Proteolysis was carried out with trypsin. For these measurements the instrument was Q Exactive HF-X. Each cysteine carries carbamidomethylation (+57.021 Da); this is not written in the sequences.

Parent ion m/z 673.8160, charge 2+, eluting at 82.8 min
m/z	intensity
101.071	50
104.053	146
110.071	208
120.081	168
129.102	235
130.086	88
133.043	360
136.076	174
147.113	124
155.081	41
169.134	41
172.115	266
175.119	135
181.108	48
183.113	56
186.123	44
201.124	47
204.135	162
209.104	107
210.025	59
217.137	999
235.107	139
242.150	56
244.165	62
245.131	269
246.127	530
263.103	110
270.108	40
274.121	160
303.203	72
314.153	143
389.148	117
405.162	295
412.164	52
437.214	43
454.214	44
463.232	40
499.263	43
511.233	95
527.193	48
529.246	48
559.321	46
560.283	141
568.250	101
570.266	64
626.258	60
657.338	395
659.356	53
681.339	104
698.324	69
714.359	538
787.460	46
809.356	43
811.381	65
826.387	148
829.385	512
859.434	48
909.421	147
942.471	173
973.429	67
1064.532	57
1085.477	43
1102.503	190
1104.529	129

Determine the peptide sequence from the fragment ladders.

The neutral mass of the precursor (m/z 673.8160, 2+) is 1345.617 Da.

In the y series, reading runs from the C-terminus and begins at water plus a proton (19.018):
y1 147.113: +128.095 = K
y2 204.135: +57.022 = G
y3 303.203: +99.068 = V
y4 463.232: +160.029 = C(+57.02)
y5 560.283: +97.051 = P
y6 657.338: +97.055 = P
y7 714.359: +57.021 = G
y8 829.385: +115.026 = D
y9 942.471: +113.086 = L/I
y10 1102.503: +160.032 = C(+57.02)
From the final y ion to the full peptide (MH+): 244.12 = possibly F + P, or L/I + M

The b-ion series, read from the N-terminus, with a start of 1.007 (one proton):
b2 245.131: +244.124 = possibly F + P, or L/I + M
b3 405.162: +160.031 = C(+57.02)

That gives <gap 244.124>CLDGPPCVGK; these steps do not settle the rest. L = Leu or Ile.

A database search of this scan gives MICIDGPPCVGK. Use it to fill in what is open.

MI accounts for the 244.124 gap (calc. 244.125).
Its calculated mass is 1345.619 Da, and the precursor gives 1345.617.

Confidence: very strong, 99%
Peak labels:
* 147.113 = y(1)
* 204.135 = y(2)
* 303.203 = y(3)
* 463.232 = y(4)
* 560.283 = y(5)
* 657.338 = y(6)
* 714.359 = y(7)
* 829.385 = y(8)
* 942.471 = y(9)
* 1102.503 = y(10)
* 245.131 = b(2)
* 405.162 = b(3)
* 129.102 = y(1)-H2O
* 130.086 = y(1)-NH3
* 186.123 = y(2)-H2O
* 811.381 = y(8)-H2O
* 1085.477 = y(10)-NH3
* 217.137 = a(2)
* 155.081 = GP internal
* 246.127 = IC-CO internal
* 270.108 = DGP internal
* 274.121 = IC internal
* 389.148 = CID internal
* 412.164 = GPPC internal
* 454.214 = PPCV internal
* 511.233 = PPCVG internal
* 104.053 = immonium M
* 133.043 = immonium C(cam)